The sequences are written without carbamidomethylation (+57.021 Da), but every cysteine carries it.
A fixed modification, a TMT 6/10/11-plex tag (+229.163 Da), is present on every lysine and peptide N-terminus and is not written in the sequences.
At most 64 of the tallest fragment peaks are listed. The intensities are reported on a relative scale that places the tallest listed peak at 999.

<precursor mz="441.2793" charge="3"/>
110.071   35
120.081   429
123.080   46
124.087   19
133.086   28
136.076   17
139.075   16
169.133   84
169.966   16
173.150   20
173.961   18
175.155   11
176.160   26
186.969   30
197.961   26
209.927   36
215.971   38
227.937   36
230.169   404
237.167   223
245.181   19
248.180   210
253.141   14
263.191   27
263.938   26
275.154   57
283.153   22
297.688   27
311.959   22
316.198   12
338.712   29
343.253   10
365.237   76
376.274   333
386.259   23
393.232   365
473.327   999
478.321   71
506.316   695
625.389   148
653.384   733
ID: YLFPVPK
Confidence: favoured, 80%
Precursor neutral mass: 1320.816 Da
Fragment ions:
110.071   35 unknown
120.081   429 immonium F
123.080   46 unknown
124.087   19 unknown
133.086   28 unknown
136.076   17 immonium Y
139.075   16 unknown
169.133   84 unknown
169.966   16 unknown
173.150   20 unknown
173.961   18 unknown
175.155   11 unknown
176.160   26 unknown
186.969   30 unknown
197.961   26 unknown
209.927   36 unknown
215.971   38 unknown
227.937   36 unknown
230.169   404 tag ion
237.167   223 y2^2
245.181   19 unknown
248.180   210 unknown
253.141   14 unknown
263.191   27 unknown
263.938   26 unknown
275.154   57 unknown
283.153   22 unknown
297.688   27 unknown
311.959   22 unknown
316.198   12 unknown
338.712   29 unknown
343.253   10 unknown
365.237   76 a1
376.274   333 y1
386.259   23 unknown
393.232   365 b1
473.327   999 y2
478.321   71 a2
506.316   695 b2
625.389   148 a3
653.384   733 b3

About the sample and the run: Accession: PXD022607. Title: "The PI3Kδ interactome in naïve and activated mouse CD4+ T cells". Source species: Mus musculus. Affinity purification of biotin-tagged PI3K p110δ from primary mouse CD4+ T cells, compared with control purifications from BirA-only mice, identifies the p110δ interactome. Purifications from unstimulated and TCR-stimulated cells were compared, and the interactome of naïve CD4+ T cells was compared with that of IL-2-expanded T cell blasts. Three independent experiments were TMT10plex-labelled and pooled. Conditions of this sample: material: CD4+ T cell blasts; extract: streptavidin affinity purification; mixed: p110δ-AviTag vs control pull-down, unstimulated vs TCR-stimulated. Digestion enzyme: trypsin. Which instrument and fragmentation? Q Exactive Plus and HCD.